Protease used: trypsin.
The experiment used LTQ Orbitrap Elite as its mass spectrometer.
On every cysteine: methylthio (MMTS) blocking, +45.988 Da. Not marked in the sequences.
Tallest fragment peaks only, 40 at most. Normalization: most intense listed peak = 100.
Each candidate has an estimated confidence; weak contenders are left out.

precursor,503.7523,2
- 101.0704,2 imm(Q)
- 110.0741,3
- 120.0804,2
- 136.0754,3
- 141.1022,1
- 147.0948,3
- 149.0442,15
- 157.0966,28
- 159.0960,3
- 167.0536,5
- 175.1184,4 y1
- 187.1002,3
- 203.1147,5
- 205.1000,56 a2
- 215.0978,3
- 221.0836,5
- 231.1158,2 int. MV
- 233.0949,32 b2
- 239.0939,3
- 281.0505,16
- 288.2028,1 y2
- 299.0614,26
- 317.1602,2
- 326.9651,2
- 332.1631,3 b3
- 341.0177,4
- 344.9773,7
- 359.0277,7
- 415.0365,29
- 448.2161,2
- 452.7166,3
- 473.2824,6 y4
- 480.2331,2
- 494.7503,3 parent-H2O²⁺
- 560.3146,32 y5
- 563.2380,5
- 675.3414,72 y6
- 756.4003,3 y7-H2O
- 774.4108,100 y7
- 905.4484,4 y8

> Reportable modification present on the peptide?
No, there is none to report.

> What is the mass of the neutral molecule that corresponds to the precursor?
That works out to 1005.490 Da: (m/z − 1.00728) × 2.

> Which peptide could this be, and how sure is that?
TMVDSGQIR 0.99